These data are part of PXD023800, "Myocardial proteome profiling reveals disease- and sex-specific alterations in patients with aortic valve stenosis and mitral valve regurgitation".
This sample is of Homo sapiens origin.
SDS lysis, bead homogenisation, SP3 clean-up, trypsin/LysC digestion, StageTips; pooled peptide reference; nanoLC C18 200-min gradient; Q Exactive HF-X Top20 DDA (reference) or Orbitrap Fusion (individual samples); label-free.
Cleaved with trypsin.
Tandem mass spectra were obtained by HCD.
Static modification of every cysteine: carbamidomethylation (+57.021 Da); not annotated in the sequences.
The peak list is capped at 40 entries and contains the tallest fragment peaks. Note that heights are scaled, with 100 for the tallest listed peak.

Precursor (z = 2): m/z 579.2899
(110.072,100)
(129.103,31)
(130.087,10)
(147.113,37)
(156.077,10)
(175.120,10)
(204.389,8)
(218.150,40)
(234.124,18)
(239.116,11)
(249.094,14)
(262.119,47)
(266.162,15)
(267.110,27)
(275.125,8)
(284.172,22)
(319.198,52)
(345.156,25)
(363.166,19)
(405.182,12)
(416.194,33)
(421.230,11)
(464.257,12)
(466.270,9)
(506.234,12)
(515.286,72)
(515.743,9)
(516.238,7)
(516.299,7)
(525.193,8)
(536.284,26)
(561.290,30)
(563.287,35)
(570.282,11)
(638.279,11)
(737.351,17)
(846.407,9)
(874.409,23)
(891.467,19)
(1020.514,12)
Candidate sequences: {"HEEEIVHHK": "near certain"}
Theoretical neutral mass: 1156.5625 Da
Error: +2.4 ppm
Share of listed intensity explained: 45%
Bond coverage: 7 of 8
Source protein: ATPase inhibitor, mitochondrial (ATP5IF1, Q9UII2)
Species: Homo sapiens
Termini: one end was not made by the enzyme
Residues the ladder does not order: none
Fragment ions:
immonium H: 110.072
y1-H2O: 129.103
y1-NH3: 130.087
y1: 147.113
a2: 239.116
b2-H2O: 249.094
y2-H2O: 266.162
b2: 267.110
y2: 284.172
y3: 421.230
b8^2+: 506.234
b4: 525.193
p-H2O^2+: 570.282
b5: 638.279
b6: 737.351
a7: 846.407
b7: 874.409
y7: 891.467
y8: 1020.514